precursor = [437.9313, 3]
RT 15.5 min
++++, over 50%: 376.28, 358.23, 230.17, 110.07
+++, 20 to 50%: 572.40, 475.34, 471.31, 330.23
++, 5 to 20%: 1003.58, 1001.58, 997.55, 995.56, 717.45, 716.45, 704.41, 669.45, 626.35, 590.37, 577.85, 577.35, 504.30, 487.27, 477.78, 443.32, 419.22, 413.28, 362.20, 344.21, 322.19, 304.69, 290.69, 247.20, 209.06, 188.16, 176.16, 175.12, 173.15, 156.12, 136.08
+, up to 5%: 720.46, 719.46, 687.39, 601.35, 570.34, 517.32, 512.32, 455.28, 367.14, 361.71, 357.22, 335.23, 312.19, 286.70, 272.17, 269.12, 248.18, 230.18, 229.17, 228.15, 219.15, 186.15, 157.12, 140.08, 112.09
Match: (tmt)-QIHNDVK(tmt)
Certainty: very strong
Lower-ranked matches: none
Modified residues: a TMT 6/10/11-plex tag on the N-terminus and a TMT 6/10/11-plex tag on K7 | Molecular formula: C52[13C]8H100N14[15N]2O16 | Calculated mass: 1310.7712 Da | Precursor error: +0.6 ppm | Explained intensity: 59% | Bond coverage: 6 of 6 | Source protein: Conserved oligomeric Golgi complex subunit 6 (COG6, Q9Y2V7) | Organism: Homo sapiens | Observed mass: 1310.772 Da
Peak annotations:
110.07 imm. H
358.23 b1+
230.17 intact tag
376.28 y1+
471.31 b2+
475.34 y2+
330.23 a1+
443.32 a2+
590.37 y3+
419.22 b5++
477.78 y6++
304.69 b3++
704.41 y4+
361.71 b4++
687.39 y4-NH3+
367.14 internal-HND

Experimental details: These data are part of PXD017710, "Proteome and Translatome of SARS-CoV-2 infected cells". Sample species: Homo sapiens. Human cells were infected with SARS-CoV-2 and their proteome and translatome were profiled at 2, 6, 10 and 24 hours after infection. Samples were multiplexed with TMT labelling, with a bridge channel of control sample, and the pooled multiplex was fractionated by high-pH reversed-phase chromatography. Recorded for this sample: run type: fraction series; material: cells; fraction: 4. The proteins underwent trypsin digestion. Fragmentation by HCD; spectra measured on Q Exactive HF.